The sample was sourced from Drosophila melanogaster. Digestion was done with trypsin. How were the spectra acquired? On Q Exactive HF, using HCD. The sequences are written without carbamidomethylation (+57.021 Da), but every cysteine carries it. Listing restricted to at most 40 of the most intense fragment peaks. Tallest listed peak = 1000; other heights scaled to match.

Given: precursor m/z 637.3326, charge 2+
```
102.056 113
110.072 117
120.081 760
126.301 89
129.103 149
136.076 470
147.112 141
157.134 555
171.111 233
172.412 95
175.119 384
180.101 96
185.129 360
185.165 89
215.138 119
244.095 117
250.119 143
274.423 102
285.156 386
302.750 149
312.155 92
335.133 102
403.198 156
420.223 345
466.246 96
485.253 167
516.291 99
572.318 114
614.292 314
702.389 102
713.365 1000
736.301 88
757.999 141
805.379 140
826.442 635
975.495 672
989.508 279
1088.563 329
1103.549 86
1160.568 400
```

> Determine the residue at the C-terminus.
R (arginine).

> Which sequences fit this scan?
IGNYIVEYFR, 99%

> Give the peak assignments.
713.37 y5, 120.08 immonium F, 826.44 y6, 136.08 immonium Y, 1160.57 y9, 285.16 b3, 175.12 y1, 614.29 y4, 989.51 y7, 171.11 b2, 485.25 y3, 102.06 immonium E, 335.13 int GNY, 1103.55 y8

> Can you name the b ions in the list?
b2 and b3.